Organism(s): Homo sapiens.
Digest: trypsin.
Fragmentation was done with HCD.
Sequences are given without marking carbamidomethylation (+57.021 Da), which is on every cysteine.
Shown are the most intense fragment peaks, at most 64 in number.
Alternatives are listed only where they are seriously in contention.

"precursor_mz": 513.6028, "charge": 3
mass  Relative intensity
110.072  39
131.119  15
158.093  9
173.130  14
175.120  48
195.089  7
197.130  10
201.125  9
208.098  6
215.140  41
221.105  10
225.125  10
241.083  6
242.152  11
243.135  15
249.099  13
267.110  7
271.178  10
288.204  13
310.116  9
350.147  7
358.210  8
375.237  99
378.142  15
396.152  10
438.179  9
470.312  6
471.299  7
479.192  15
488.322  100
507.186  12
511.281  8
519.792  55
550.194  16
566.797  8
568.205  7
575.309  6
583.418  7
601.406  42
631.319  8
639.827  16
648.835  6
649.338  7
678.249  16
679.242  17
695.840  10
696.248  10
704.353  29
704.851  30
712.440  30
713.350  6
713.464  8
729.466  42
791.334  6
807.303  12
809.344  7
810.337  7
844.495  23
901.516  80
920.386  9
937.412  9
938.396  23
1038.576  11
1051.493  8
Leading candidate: LQ[+0.9840]EEHGDQLLSIR - 65% or LQEEHGDQLLSIR isolated at M+1 - 35%
The 1 Da shift has two readings: isotope or deamidation.
Observed mass: 1537.787 Da
Fragment matches for the first candidate:
488.322: y4
375.237: y3
901.516: y8
519.792: y9 2+
175.120: y1
601.406: y5
729.466: y6
215.140: a2
110.072: Imm-H
712.440: y6-NH3
704.851: y12-H2O 2+ M+1
704.353: y12-H2O 2+
938.396: b8
844.495: y7
639.827: y11-H2O 2+
243.135: b2
378.142: internal-EEH-H2O
173.130: internal-LS-CO
249.099: internal-EH-H2O
288.204: y2
242.152: internal-QL
1038.576: y9
396.152: internal-EEH
271.178: y2-NH3
225.125: b2-H2O
920.386: b8-H2O
438.179: internal-HGDQ
158.093: y1-NH3
201.125: internal-LS
310.116: internal-HGD
358.210: y3-NH3
511.281: y9-NH3 2+
267.110: internal-EH
649.338: y11 2+ M+1
471.299: y4-NH3
195.089: internal-HG
810.337: b7
713.350: y12 2+
470.312: y4-H2O
648.835: y11 2+
575.309: y10-H2O 2+